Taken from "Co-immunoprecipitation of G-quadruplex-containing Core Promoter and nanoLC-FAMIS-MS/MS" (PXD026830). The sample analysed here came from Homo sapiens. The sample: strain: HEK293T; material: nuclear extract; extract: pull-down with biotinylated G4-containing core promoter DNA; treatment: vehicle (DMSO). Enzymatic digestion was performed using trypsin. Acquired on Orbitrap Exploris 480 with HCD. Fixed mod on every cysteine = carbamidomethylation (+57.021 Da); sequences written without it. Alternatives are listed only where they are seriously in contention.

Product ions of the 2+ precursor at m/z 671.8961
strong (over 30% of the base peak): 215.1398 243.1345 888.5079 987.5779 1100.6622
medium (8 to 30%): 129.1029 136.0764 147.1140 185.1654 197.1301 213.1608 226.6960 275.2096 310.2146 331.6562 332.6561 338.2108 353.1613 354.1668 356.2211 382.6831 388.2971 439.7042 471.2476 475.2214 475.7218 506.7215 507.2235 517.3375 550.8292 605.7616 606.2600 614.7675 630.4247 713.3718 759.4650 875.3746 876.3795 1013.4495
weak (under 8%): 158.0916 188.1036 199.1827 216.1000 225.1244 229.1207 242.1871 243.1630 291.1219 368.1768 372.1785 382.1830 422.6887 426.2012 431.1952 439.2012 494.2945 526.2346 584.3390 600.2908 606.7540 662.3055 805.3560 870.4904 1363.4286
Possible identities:
1) EIIVEELELKK (prob. 99%)
Modified residues: none
Chemical formula: C61H107N13O20
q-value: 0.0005
From protein: Nuclear apoptosis-inducing factor 1 (NAIF1, Q69YI7)
Taxon: Homo sapiens
Stretches of unproven order: E1-I2
Fragment ions:
mz,ion
147.1140,y1
275.2096,y2
388.2971,y3
517.3375,y4
630.4247,y5
759.4650,y6
888.5079,y7
987.5779,y8
494.2945,y8++
1100.6622,y9
550.8292,y9++
243.1345,b2
356.2211,b3
584.3390,b5
713.3718,b6
129.1029,y1-H2O
870.4904,y7-H2O
225.1244,b2-H2O
338.2108,b3-H2O
215.1398,a2
185.1654,int. IV-CO
213.1608,int. IV
229.1207,int. VE
242.1871,int. LK
354.1668,int. EEL-H2O
372.1785,int. EEL
471.2476,int. IVEE